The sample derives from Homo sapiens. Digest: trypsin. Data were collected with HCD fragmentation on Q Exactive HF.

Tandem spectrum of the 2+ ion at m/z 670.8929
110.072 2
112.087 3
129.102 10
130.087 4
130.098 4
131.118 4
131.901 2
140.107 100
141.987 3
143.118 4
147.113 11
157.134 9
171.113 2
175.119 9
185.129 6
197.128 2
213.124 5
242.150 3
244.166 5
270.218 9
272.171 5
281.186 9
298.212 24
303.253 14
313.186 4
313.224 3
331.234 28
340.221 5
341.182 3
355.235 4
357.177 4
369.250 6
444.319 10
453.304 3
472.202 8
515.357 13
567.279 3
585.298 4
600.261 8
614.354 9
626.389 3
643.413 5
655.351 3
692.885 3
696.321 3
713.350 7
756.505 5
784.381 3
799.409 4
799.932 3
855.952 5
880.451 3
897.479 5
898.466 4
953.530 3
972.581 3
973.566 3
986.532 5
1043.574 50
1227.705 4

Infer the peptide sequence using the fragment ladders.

The precursor ion (m/z 670.8929, charge 2+) has a neutral mass of 1339.771 Da.

Reading from the C-terminal end, the y series starts at water plus a proton (19.018):
y1 147.113: +128.095 = K
y(n) 331.234: +184.121 = a gap, perhaps A + L/I
y(n) 444.319: +113.085 = L/I
y(n) 515.357: +71.038 = A
y(n) 643.413: +128.056 = Q
y(n) 756.505: +113.092 = L/I
y(n) 1043.574: +287.069 = a gap (residues unknown)
y(n) 1227.705: +184.131 = a gap, perhaps A + L/I
Remainder from the last y ion to MH+: 113.07 = L/I

Stepping through the b ions from the N-terminus, beginning from a proton (1.007):
b(n) 298.212: +297.205 = a gap (residues unknown)
b(n) 355.235: +57.023 = G
b(n) 585.298: +230.063 = a mass that would fit D + D
b(n) 897.479: +312.181 = a gap (residues unknown)
Last b ion to MH+ minus water: 425.29 = a gap (residues unknown)

Combined: L[gap 184.131]G[gap 230.063]LQAL[gap 184.121]K. These steps give only the mass of each gap. Each L may be isoleucine.

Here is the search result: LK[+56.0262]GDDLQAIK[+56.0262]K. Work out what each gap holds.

K[+56.0262] weighs 184.121, for the gap of 184.131.
DD weighs 230.054, for the gap of 230.063.
K[+56.0262] weighs 184.121, for the gap of 184.121.
Peptide mass: 1339.771 Da (calculated).

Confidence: fairly high
Assigned peaks: 129.102 y1-H2O, 130.087 y1-NH3, 147.113 y1, 157.134 internal AI-CO, 185.129 internal AI, 242.150 internal K[+56.0262]G, 270.218 a2, 281.186 b2-NH3, 298.212 b2, 313.186 internal LQA, 313.224 y2-H2O, 331.234 y2, 341.182 b6-NH3++, 355.235 b3, 357.177 internal K[+56.0262]GD, 369.250 internal AIK[+56.0262], 444.319 y3, 472.202 internal K[+56.0262]GDD, 515.357 y4, 567.279 b5-H2O, 585.298 b5, 614.354 y10++, 626.389 y5-NH3, 643.413 y5, 756.505 y6, 880.451 b8-NH3, 897.479 b8, 1043.574 y9, 1227.705 y10